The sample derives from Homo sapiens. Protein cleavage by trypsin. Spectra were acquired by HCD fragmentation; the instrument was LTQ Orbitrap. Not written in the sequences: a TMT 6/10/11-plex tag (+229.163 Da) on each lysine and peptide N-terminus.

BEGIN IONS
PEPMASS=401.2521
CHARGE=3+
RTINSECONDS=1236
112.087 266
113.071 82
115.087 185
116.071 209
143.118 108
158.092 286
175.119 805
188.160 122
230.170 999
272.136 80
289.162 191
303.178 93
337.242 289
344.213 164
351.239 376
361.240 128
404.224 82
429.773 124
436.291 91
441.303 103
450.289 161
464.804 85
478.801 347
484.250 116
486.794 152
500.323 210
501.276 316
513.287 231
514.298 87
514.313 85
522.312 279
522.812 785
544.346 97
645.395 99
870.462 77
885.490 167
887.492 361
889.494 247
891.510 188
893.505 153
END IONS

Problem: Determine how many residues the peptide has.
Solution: A total of 7 residues.

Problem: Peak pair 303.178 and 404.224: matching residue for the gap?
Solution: For a gap of 101.046, the match is threonine (T), with residue mass 101.048.

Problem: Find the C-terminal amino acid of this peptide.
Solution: Arginine (R)

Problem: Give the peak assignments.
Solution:
- cleaved tag, 230.17
- y1+, 175.12
- b2++, 351.24
- b5++, 478.80
- y5+, 501.28
- y1-NH3+, 158.09
- imm(R-NH3), 112.09
- b1+, 344.21
- b4++, 450.29
- y6++, 429.77
- y5-NH3+, 484.25
- y3+, 303.18
- y4+, 404.22

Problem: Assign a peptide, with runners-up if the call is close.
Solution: NKPTGAR - 99%

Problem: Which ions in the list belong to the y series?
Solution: y1, y3, y4, y5 and y6.

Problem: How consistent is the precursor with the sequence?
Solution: That is an error of 0.0 ppm, since the calculated m/z is 401.2521.